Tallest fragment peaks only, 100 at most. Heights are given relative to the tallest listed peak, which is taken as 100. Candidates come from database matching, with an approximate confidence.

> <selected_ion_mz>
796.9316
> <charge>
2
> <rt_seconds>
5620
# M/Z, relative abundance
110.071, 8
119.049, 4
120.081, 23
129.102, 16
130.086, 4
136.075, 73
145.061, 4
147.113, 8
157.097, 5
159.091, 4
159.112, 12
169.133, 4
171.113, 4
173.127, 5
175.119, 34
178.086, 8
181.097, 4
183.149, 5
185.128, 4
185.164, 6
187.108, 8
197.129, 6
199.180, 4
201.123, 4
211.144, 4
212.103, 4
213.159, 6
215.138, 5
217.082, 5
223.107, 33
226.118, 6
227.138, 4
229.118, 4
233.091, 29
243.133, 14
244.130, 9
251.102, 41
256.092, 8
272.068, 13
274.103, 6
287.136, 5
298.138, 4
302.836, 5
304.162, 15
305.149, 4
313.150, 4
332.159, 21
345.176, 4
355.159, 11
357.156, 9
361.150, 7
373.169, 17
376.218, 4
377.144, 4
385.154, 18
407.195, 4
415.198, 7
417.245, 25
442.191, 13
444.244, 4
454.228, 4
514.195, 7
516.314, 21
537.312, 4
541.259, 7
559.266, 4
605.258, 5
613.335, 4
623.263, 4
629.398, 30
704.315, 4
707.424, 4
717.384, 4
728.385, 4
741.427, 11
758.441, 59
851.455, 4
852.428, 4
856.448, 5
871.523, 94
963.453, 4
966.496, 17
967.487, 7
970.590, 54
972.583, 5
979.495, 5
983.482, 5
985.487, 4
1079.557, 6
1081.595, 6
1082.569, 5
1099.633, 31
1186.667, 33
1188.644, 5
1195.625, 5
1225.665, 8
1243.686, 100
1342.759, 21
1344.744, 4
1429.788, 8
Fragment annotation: y1 +R 175.119, y2 +E 304.162, y3 +L 417.245, y4 +V 516.314, y5 +L 629.398, y6 +E 758.441, y7 +I 871.523, y8 +V 970.590, y9 +E 1099.633, y10 +S 1186.667, y11 +G 1243.686, y12 +V 1342.759, y13 +S 1429.788, b2 +YS 251.102, b4 +VG 407.195, b6 +SE 623.263, y2-NH3 287.136, b2-H2O 233.091, b3-H2O 332.159, b6-H2O 605.258, a2 223.107, internal VG-CO 129.102, internal GS 145.061, internal VG 157.097, internal SV-CO 159.112, internal VI-CO 185.164, internal SV 187.108, internal EV-CO 201.123, internal VI 213.159, internal IE-CO 215.138, internal SE 217.082, internal SVG-H2O 226.118, internal EV 229.118, internal IE 243.133, internal SVG 244.130, internal GSE-H2O 256.092, internal GSE 274.103, internal VGSE 373.169, immonium Y 136.075
Putative peptide: YSVGSEVIELVLER
Certainty: 99%
Calculated monoisotopic mass: 1591.8457 Da | Precursor error: +1.8 ppm | Share of listed intensity explained: 70% | Backbone bonds with an ion: 13 of 13 | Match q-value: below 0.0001 | Protein: Tubulin alpha chain-like 3 (Tubal3, Q3UX10) | Protein's organism: Mus musculus | Precursor neutral mass: 1591.849 Da

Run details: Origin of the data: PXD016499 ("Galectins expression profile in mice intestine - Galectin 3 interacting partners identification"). Sample from Mus musculus. Sample details: strain: C57BL/6; material: jejunum enterocytes. Peptides were generated by digestion with trypsin. Fragmented by HCD.